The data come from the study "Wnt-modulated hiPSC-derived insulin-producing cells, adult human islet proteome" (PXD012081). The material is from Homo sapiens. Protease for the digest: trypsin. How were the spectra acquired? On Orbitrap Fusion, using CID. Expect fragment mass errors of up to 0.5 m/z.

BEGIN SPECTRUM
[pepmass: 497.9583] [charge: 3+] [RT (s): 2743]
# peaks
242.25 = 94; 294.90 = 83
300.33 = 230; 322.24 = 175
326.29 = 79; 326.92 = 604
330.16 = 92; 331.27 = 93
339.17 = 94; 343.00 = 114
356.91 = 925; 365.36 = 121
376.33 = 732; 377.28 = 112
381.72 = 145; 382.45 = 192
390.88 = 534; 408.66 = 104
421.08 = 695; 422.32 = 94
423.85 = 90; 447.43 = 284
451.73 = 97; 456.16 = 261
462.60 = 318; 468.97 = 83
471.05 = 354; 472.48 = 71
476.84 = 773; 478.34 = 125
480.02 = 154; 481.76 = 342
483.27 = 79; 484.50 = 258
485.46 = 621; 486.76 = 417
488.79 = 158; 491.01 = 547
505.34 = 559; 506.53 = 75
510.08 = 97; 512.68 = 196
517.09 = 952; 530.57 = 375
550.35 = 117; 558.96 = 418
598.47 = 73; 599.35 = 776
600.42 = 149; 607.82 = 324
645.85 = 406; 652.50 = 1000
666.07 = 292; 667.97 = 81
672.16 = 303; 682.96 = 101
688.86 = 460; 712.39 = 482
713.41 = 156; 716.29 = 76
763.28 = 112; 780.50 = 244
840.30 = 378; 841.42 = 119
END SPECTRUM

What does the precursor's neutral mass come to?
The m/z less the proton mass (1.00728), all multiplied by 3, is 1490.853 Da.

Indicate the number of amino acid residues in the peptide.
8 amino acid residues.

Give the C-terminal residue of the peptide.
Lysine, symbol K.

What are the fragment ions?
y(1) +K(tmt)	376.33
y(2) +E	505.34
y(3) +M(ox)	652.50
y(4) +Q	780.50
y(4)^2	390.88
y(5)^2 +L	447.43
b(3) +(tmt)-LQQ	599.35
b(4) +L	712.39
b(4)^2	356.91
b(5)^2 +Q	421.08
b(7)^2 +M(ox)E	558.96
b(6)-18^2	485.46
y(1)+i	377.28
y(2)+i	506.53
b(3)+i	600.42
b(4)+i	713.41

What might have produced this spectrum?
(tmt)-LQQLQM(ox)EK(tmt), high

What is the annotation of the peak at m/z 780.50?
The ion observed at m/z 780.50 is y(4). It represents the last 4 residues (QMEK), charge 1+.

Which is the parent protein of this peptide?
Transcriptional coactivator YAP1 (YAP1, P46937), residues 308 to 315.

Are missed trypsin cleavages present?
None were missed.

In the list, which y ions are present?
y1, y2, y3, y4 and y5.